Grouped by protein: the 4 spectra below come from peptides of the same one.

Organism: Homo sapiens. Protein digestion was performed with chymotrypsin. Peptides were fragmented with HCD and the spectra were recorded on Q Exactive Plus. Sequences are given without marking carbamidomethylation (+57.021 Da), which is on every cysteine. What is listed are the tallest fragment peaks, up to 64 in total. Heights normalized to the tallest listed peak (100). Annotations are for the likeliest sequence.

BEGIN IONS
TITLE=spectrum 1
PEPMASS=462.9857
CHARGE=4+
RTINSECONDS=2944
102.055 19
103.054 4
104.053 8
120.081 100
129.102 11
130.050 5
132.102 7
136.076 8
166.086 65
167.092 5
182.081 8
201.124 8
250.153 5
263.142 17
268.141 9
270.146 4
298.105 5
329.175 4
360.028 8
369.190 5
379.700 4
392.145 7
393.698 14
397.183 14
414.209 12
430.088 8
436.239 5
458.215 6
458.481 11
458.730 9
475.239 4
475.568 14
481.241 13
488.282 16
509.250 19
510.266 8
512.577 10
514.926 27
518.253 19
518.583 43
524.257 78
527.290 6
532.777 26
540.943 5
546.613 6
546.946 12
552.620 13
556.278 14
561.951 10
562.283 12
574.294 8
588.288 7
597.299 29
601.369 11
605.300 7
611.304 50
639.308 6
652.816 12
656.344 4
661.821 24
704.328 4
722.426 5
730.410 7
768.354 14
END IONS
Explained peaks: 166.086 = y1 +F, 532.777 = y9²⁺, 597.299 = y10²⁺ +E, 661.821 = y11²⁺ +E, 574.294 = y14³⁺ +REL, 414.209 = b3 +QRE, 527.290 = b4 +L, 481.241 = b12³⁺, 524.257 = b13³⁺ +E, 561.951 = b14³⁺ +I, 588.288 = y10-H2O²⁺, 652.816 = y11-H2O²⁺, 268.141 = b2-NH3, 397.183 = b3-NH3, 510.266 = b4-NH3, 639.308 = b5-NH3, 768.354 = b6-NH3, 458.481 = precursor-H2O⁴⁺, 458.730 = precursor-NH3⁴⁺, 102.055 = imm. E, 120.081 = imm. F, 167.092 = y1 13C, 562.283 = b14³⁺ 13C
Peptide call: QRELEEARASRDEIF (near certain, 99%)

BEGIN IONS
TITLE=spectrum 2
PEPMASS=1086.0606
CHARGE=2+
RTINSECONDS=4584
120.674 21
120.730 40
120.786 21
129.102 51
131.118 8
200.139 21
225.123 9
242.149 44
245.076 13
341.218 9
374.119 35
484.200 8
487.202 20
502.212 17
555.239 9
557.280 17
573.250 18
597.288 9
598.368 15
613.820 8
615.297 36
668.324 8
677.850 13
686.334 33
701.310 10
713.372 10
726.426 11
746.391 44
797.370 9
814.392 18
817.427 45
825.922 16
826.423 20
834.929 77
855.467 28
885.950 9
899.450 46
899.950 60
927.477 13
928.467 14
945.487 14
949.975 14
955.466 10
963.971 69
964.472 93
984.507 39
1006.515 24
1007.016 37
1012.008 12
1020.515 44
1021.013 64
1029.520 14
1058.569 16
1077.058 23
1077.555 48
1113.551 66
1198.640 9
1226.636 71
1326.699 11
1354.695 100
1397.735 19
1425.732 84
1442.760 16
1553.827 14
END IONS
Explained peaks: 746.391 = y6, 817.427 = y7 +A, 945.487 = y8 +Q, 1058.569 = y9 +L, 1029.520 = y17²⁺, 242.149 = b2 +LQ, 341.218 = b3 +V, 598.368 = b5 +TR, 726.426 = b6 +Q, 855.467 = b7 +E, 984.507 = b8 +E, 1113.551 = b9 +E, 557.280 = b9²⁺, 1226.636 = b10 +L, 613.820 = b10²⁺, 1354.695 = b11 +Q, 677.850 = b11²⁺, 1425.732 = b12 +A, 713.372 = b12²⁺, 1553.827 = b13 +K, 834.929 = b14²⁺ +D, 899.450 = b15²⁺ +E, 963.971 = b16²⁺ +E, 1020.515 = b17²⁺ +L, 927.477 = y8-H2O, 928.467 = y8-NH3, 1021.013 = y17-NH3²⁺, 225.123 = b2-NH3, 825.922 = b14-H2O²⁺, 826.423 = b14-NH3²⁺, 955.466 = b16-NH3²⁺, 1012.008 = b17-NH3²⁺, 1198.640 = a10, 1326.699 = a11, 1397.735 = a12, 1077.058 = precursor-H2O²⁺, 1077.555 = precursor-NH3²⁺, 200.139 = int. AK, 245.076 = int. DE, 374.119 = int. DEE, 487.202 = int. DEEL, 502.212 = int. KDEE, 899.950 = b15²⁺ 13C, 964.472 = b16²⁺ 13C
Peptide call: LQVTRQEEELQAKDEELL (near certain, 99%)

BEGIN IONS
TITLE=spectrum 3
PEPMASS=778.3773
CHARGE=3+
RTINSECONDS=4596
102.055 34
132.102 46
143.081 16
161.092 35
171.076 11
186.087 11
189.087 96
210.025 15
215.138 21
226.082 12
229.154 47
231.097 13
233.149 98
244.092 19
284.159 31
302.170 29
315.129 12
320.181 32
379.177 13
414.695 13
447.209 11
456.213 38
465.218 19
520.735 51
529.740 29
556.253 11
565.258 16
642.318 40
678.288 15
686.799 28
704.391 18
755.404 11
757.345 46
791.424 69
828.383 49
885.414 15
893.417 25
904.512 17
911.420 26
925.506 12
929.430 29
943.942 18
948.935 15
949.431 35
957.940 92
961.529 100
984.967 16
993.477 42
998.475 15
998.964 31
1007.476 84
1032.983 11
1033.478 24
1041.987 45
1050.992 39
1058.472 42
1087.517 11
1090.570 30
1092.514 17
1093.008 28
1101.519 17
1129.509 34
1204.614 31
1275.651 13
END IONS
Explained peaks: 132.102 = y1 +L, 233.149 = y2 +T, 320.181 = y3 +S, 704.391 = y6 +REV, 791.424 = y7 +S, 904.512 = y8 +L, 961.529 = y9 +G, 1090.570 = y10 +E, 1204.614 = y11 +N, 1275.651 = y12 +A, 642.318 = b5, 757.345 = b6 +D, 379.177 = b6²⁺, 828.383 = b7 +A, 414.695 = b7²⁺, 929.430 = b8 +T, 465.218 = b8²⁺, 1058.472 = b9 +E, 529.740 = b9²⁺, 1129.509 = b10 +A, 565.258 = b10²⁺, 686.799 = b12²⁺ +NE, 893.417 = b16²⁺, 957.940 = b17²⁺ +E, 1007.476 = b18²⁺ +V, 1050.992 = b19²⁺ +S, 1101.519 = b20²⁺ +T, 215.138 = y2-H2O, 302.170 = y3-H2O, 911.420 = b8-H2O, 456.213 = b8-H2O²⁺, 520.735 = b9-H2O²⁺, 556.253 = b10-H2O²⁺, 678.288 = b12-NH3²⁺, 948.935 = b17-H2O²⁺, 949.431 = b17-NH3²⁺, 998.475 = b18-H2O²⁺, 998.964 = b18-NH3²⁺, 1041.987 = b19-H2O²⁺, 1092.514 = b20-H2O²⁺, 1093.008 = b20-NH3²⁺, 161.092 = int. ST-CO, 171.076 = int. ST-H2O, 186.087 = int. AN, 189.087 = int. ST, 226.082 = int. NE-H2O, 231.097 = int. TE, 244.092 = int. NE, 315.129 = int. EAN, 102.055 = imm. E
Peptide call: QRELDDATEANEGLSREVSTL (near certain, 98%)

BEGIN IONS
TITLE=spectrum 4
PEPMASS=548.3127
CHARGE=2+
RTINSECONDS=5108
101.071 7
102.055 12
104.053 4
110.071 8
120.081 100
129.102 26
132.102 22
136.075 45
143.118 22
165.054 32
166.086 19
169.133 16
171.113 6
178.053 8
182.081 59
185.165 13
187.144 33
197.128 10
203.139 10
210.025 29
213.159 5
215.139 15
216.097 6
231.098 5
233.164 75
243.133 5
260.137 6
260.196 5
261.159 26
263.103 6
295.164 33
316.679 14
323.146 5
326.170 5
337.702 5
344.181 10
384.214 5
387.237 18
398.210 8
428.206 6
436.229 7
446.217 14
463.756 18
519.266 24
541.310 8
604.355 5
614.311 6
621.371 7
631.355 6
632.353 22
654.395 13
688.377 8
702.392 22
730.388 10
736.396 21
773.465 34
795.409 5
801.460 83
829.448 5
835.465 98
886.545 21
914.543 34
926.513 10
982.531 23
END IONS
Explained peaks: 182.081 = y1 +Y, 295.164 = y2 +I, 621.371 = y5 +RAV, 736.396 = y6 +D, 835.465 = y7 +V, 982.531 = y8 +F, 261.159 = b2 +LF, 631.355 = b5 +VDR, 702.392 = b6 +A, 801.460 = b7 +V, 914.543 = b8 +I, 233.164 = a2, 773.465 = a7, 886.545 = a8, 143.118 = int. AV-CO, 171.113 = int. AV, 185.165 = int. VI-CO, 213.159 = int. VI, 120.081 = imm. F, 136.075 = imm. Y
Peptide call: LFVDRAVIY (near certain, 99%)

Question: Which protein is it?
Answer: Myosin-10 (MYH10, P35580).